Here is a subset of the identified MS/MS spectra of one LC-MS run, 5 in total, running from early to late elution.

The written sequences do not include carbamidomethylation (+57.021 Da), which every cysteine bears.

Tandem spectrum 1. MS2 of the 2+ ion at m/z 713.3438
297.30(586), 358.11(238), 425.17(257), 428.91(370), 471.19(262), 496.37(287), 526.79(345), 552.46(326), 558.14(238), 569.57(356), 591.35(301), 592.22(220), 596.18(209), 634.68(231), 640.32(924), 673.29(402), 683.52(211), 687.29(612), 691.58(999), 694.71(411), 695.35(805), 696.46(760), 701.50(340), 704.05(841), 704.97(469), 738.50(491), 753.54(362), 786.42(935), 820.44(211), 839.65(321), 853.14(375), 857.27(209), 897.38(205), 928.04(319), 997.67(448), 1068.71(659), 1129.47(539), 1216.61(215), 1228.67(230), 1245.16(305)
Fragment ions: 786.42: b7; 640.32: y7; 1068.71: y11; 297.30: y3; 1129.47: b11; 997.67: y10; 673.29: b6; 753.54: y8; 569.57: y6; 591.35: y12++; 358.11: b3; 1216.61: b12; 857.27: b8
Assignment: DELADEIANSASGK[Label:13C(6)]
ID confidence: 99%
PTMs: a heavy SILAC label on K14
Precursor error: +0.3 ppm
Backbone bonds with an ion: 8 of 13
Species: Mus musculus

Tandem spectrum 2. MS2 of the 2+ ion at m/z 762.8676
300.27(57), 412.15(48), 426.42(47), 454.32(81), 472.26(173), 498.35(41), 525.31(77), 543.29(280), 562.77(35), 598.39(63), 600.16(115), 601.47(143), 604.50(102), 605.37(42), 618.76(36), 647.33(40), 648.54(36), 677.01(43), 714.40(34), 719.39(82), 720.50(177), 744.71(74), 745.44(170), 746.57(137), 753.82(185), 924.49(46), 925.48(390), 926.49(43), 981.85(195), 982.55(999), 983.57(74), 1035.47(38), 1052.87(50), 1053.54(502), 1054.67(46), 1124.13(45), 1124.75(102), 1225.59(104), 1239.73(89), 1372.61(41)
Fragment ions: 982.55: y9; 1053.54: y10; 925.48: y8; 543.29: b6; 753.82: precursor-H2O++; 472.26: b5 or y4; 601.47: y5; 1225.59: b13; 1124.75: y11; 1239.73: y12; 454.32: y4-H2O or b5-H2O; 525.31: b6-H2O; 983.57: y9 iso1; 300.27: y2; 924.49: b10; 1054.67: y10 iso1; 677.01: y13++; 926.49: y8 iso1; 1372.61: b14; 562.77: y11++; 714.40: y6
Assignment: GDLDAAGPNLEGDFK[Label:13C(6)]
ID confidence: 99%
PTMs: a heavy SILAC label on K15
Precursor error: +0.5 ppm
Backbone bonds with an ion: 10 of 14
Species: Mus musculus

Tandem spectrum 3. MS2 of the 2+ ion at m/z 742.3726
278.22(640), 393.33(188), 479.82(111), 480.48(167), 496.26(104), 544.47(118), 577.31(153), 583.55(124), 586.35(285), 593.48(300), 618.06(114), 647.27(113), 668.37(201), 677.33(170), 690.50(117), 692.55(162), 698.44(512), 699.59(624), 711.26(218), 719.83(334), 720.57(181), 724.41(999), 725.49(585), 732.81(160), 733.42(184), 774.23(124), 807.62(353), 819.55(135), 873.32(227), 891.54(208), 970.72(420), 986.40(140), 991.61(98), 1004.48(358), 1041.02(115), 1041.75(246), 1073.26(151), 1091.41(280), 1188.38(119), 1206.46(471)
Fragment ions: 278.22: y2; 1206.46: b11; 970.72: y8; 1004.48: b9; 807.62: y7; 593.48: y5; 1091.41: b10; 1041.75: y9; 891.54: b8; 393.33: y3; 733.42: precursor-H2O++; 677.33: b6; 480.48: y4; 692.55: y6; 496.26: b5-H2O
Assignment: EIAEAYDVLSDPR[Label:13C(6)]
ID confidence: 99%
PTMs: a heavy SILAC label on R13
Precursor error: +0.6 ppm
Backbone bonds with an ion: 8 of 12
Species: Mus musculus

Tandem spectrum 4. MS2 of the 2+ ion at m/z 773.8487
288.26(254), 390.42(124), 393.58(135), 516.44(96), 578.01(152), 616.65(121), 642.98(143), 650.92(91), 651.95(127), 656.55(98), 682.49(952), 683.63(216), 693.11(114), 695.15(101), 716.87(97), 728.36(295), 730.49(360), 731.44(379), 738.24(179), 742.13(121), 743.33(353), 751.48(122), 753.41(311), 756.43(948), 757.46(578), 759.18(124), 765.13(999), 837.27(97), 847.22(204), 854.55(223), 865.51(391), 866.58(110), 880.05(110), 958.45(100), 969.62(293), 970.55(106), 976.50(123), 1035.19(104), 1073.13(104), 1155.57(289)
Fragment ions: 765.13: precursor-H2O++; 682.49: y6; 865.51: b7; 753.41: y7; 969.62: y9; 1155.57: y10; 854.55: y8; 683.63: y6 iso1; 651.95: y11++; 693.11: b5; 866.58: b7 iso1; 970.55: y9 iso1
Assignment: DEFWDTAPAFEGR[Label:13C(6)]
ID confidence: 99%
PTMs: a heavy SILAC label on R13
Precursor error: -0.2 ppm
Backbone bonds with an ion: 6 of 12

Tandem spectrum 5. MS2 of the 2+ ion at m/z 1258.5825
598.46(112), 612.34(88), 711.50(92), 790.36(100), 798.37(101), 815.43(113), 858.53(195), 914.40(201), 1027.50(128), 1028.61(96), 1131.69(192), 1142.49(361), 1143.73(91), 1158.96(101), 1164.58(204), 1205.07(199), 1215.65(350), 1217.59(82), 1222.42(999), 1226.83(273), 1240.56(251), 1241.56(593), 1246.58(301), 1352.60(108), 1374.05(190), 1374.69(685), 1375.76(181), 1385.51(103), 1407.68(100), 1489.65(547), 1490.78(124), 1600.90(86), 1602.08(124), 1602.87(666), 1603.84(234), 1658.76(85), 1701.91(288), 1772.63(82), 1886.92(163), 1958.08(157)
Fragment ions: 1374.69: y13; 1602.87: y15; 1489.65: y14; 1142.49: b12; 1246.58: y11; 1701.91: y16; 1603.84: y15 iso1; 914.40: b10; 858.53: y8; 1131.69: y10; 1375.76: y13 iso1; 1886.92: y18; 1958.08: y19; 1027.50: b11; 1490.78: y14 iso1; 815.43: b9; 598.46: y6; 1385.51: b15; 798.37: b9-NH3; 1158.96: y23++; 1028.61: b11 iso1; 711.50: y7; 612.34: b7-H2O; 1658.76: b17
Assignment: AEGSDVANAVLDGADCIM[Oxidation]LSGETAK[Label:13C(6)]
ID confidence: 99%
PTMs: oxidation on M18 and a heavy SILAC label on K25
Precursor error: -0.4 ppm
Backbone bonds with an ion: 12 of 24
Species: Mus musculus

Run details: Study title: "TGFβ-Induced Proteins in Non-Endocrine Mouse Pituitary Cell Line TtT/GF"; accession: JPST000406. Sampled organism(s): Mus musculus. Experimental condition: strain: TtT/GF; material: cultured cells; silac mix: vehicle (light) and SB431542 TGFβ receptor I inhibitor (heavy); fraction: fraction 1. The digest was prepared with trypsin. The instrument in this experiment was LTQ Orbitrap. Fragments were measured at unit resolution, so match them within 0.5 m/z.